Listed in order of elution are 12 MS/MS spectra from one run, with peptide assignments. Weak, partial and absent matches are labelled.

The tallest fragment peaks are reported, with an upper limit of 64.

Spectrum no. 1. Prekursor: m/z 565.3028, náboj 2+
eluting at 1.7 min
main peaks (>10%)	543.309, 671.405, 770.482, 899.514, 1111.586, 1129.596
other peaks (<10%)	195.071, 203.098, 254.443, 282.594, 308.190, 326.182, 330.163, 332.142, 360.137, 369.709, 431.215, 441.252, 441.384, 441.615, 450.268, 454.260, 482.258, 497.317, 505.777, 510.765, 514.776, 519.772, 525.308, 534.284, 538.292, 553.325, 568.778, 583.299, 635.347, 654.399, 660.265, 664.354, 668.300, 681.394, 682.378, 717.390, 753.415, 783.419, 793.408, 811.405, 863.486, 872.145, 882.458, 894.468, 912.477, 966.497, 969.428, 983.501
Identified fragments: precursor 1129.596; y8 899.514; y5 543.309; y6 671.405; y7 770.482; b9 983.501; b3 360.137; b8 912.477; y8-H2O 2+ 441.252; y9 2+ 514.776; y9-H2O 2+ 505.777; y8 2+ 450.268; b8-H2O 894.468; b7 783.419; y3-NH3 330.163; a2 203.098; y5-H2O 525.308; int EVKP 454.260; a3 332.142
Putative IDs: {"TEEVKPVEAK": "probable"}
Modifications: none
Elemental formula: C49H84N12O18
Mass error: -10.3 ppm
Measured neutral mass: 1128.591 Da

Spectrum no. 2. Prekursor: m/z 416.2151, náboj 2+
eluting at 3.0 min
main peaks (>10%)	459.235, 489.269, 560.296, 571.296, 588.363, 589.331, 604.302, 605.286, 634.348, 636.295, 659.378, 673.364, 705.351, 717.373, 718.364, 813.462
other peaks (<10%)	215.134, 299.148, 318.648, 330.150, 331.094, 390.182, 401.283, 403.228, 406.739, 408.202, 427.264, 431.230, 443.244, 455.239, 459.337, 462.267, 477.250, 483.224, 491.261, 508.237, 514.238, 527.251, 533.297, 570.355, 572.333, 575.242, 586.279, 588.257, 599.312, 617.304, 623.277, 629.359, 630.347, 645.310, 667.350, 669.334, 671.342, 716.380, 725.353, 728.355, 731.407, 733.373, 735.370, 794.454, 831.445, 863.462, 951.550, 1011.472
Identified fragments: none
Putative IDs: no peptide assigned
Measured neutral mass: 830.416 Da

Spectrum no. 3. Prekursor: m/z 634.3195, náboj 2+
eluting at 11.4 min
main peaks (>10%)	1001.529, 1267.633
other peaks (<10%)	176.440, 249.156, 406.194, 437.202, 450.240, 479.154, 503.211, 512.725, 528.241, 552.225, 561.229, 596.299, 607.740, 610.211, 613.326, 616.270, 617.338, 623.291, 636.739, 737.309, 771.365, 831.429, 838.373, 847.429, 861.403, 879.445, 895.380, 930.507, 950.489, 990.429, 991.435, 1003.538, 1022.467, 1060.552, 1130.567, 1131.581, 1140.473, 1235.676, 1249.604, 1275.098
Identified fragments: precursor 1267.633; y10 1001.529; y8 831.429; y9 930.507; y11 1130.567; y6 617.338
Putative IDs: {"HEAVDVTGNVAR": "probable"}
Modifications: none
Elemental formula: C52H86N18O19
Mass error: -5.7 ppm
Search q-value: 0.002
Organism: Periconia digitata
Measured neutral mass: 1266.624 Da

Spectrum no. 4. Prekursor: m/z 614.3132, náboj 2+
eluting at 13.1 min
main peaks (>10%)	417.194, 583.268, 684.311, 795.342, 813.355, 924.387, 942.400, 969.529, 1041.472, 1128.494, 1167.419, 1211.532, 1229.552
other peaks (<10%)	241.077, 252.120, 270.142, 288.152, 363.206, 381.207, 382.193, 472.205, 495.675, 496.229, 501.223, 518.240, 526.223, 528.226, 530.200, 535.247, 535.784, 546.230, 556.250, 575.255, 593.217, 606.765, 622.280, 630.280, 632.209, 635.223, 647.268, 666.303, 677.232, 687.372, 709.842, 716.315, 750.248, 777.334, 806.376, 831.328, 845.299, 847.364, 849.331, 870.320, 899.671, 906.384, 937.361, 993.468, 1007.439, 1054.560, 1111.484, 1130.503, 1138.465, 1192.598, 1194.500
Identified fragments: none
Putative IDs: no peptide assigned
Measured neutral mass: 1226.612 Da

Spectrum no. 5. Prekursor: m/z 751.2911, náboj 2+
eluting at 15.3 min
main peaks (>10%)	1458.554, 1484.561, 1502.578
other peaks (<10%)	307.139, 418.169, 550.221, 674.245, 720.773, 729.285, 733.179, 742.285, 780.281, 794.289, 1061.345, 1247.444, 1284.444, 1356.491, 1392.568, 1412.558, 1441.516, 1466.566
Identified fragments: none
Putative IDs: not identified
Measured neutral mass: 1500.568 Da

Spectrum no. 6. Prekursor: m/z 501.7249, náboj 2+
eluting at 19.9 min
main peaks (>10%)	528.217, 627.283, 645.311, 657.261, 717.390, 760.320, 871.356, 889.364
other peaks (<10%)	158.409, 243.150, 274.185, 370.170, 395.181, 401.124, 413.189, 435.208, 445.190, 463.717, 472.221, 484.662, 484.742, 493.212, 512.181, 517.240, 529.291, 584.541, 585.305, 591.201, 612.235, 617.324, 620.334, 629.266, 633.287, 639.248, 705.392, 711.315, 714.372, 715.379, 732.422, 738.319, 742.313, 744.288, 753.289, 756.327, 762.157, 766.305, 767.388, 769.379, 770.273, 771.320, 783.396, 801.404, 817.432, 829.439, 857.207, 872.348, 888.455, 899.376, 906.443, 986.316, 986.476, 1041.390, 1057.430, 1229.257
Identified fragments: none
Putative IDs: unknown
Measured neutral mass: 1001.435 Da

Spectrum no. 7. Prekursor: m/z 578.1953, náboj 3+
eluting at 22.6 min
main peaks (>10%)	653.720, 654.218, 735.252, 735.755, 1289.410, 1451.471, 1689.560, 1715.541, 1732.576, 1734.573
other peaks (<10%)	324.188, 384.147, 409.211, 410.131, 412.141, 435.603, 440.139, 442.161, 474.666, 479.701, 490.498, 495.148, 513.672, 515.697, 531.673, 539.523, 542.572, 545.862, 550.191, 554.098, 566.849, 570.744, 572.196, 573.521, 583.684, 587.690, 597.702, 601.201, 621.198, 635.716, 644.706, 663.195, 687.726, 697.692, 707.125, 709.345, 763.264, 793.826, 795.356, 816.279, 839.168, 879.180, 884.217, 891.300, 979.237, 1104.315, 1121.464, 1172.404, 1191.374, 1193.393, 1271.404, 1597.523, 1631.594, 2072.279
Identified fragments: none
Putative IDs: no peptide assigned
Measured neutral mass: 1731.564 Da

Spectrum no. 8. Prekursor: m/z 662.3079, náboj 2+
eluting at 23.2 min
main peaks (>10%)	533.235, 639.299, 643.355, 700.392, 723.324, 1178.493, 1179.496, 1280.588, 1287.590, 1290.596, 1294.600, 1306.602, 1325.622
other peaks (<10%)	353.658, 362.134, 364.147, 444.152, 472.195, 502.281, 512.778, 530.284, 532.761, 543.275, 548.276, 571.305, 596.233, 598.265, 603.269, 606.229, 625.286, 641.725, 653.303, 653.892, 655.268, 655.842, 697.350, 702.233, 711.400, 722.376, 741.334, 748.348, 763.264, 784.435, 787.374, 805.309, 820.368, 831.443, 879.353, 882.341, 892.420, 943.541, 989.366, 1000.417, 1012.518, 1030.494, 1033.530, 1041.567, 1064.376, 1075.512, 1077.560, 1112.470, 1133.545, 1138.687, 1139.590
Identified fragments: y7 700.392; b5-H2O 606.229; y10 1075.512; y11-NH3 2+ 603.269; y5 530.284; precursor-H2O 2+ 653.303; b3 364.147; y8 831.443
Putative IDs: {"TFDEMGISQAPK": "likely"}
Measured neutral mass: 1322.601 Da

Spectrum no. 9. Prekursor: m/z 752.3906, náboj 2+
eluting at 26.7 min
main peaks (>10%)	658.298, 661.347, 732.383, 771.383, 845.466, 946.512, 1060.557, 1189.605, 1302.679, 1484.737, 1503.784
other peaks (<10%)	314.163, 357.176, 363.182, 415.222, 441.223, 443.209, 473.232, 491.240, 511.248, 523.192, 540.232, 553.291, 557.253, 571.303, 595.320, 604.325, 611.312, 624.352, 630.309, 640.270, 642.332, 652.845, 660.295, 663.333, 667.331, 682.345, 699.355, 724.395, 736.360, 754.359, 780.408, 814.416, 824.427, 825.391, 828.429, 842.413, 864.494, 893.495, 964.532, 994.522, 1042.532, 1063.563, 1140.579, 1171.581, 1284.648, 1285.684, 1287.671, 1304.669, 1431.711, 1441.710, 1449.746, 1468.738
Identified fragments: y8-H2O 946.512; y11 1304.669; y10 2+ 595.320; y6 780.408; b7 724.395; y5 667.331; y11 2+ 652.845; y8 964.532; b6 611.312; y7 893.495
Putative IDs: {"AKDPQAIIYEIDK": "likely"}
Measured neutral mass: 1502.767 Da

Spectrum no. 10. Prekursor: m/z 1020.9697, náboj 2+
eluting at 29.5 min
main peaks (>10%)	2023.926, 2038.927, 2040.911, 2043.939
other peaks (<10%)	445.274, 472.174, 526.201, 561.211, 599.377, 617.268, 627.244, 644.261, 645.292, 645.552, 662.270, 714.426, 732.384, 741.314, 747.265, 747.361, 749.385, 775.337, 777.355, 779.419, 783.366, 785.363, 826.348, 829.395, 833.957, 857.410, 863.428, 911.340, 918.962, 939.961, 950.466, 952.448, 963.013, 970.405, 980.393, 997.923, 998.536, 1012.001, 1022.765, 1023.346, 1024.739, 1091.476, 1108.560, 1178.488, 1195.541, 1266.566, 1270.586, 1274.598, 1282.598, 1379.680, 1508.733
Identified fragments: none
Putative IDs: none found
Measured neutral mass: 2039.925 Da

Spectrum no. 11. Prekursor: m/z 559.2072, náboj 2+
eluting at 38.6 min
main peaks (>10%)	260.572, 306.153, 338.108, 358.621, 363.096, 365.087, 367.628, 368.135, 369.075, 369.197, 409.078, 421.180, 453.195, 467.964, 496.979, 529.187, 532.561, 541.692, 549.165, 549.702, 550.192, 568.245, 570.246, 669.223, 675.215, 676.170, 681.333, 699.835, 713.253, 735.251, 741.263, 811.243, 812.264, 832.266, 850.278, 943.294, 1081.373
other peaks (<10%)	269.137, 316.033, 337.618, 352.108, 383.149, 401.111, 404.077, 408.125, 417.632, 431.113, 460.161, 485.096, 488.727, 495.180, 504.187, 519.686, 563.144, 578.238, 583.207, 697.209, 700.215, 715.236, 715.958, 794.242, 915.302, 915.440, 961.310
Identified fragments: none
Putative IDs: not identified
Measured neutral mass: 1116.400 Da

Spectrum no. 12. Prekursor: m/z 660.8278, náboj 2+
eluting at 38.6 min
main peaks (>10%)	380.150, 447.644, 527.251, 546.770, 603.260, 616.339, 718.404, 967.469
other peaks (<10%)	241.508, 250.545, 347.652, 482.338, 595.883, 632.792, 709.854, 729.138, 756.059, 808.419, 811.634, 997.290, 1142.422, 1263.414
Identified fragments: none
Putative IDs: not identified
Measured neutral mass: 1319.641 Da

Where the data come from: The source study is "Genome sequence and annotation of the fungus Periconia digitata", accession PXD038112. The analysed material came from Periconia digitata. Experimental condition: strain: Y3 (CNCM I-4278); material: mycelium. Protein cleavage by trypsin. The data come from timsTOF Pro.